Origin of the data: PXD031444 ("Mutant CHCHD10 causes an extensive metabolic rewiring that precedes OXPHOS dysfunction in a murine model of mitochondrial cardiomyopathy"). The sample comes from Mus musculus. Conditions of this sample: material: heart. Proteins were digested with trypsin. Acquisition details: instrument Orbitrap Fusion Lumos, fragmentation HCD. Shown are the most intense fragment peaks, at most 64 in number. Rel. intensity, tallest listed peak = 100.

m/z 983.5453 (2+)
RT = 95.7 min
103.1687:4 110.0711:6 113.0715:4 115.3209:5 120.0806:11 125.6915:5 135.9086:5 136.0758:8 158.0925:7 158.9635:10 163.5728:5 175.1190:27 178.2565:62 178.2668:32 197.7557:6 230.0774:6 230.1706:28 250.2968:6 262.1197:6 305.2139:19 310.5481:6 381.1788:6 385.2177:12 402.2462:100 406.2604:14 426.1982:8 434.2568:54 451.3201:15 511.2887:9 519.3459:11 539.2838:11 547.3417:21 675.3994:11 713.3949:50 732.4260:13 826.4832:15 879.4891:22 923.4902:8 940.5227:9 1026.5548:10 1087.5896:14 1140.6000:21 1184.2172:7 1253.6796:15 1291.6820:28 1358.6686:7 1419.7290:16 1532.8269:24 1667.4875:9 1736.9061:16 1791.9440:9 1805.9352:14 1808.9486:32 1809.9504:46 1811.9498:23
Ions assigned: {"175.1190": "y1 +R", "402.2462": "y3 +NL", "713.3949": "y6 +PVD", "826.4832": "y7 +I", "940.5227": "y8 +N", "1087.5896": "y9 +F", "1291.6820": "y11 +GF", "1419.7290": "y12 +Q", "1532.8269": "y13 +I", "434.2568": "b1 +[TMTpro]-E", "547.3417": "b2 +I", "675.3994": "b3 +Q", "732.4260": "b4 +G", "879.4891": "b5 +F", "1026.5548": "b6 +F", "1140.6000": "b7 +N", "1253.6796": "b8 +I", "158.0925": "y1-17", "385.2177": "y3-17", "923.4902": "y8-17", "406.2604": "a1", "519.3459": "a2", "230.0774": "DN internal", "262.1197": "FN internal", "426.1982": "PVDN internal", "539.2838": "PVDNL internal", "120.0806": "immonium F", "305.2139": "tag ion"}
Peptide candidates:
  [TMTpro]-EIQGFFNIPVDNLR | 0.99
Modified residues: a TMTpro tag on the N-terminus; Explained intensity: 59%; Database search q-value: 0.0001; From protein: Phosphoribosyl pyrophosphate synthase-associated protein 2 (Prpsap2, Q8R574); Neutral mass: 1965.076 Da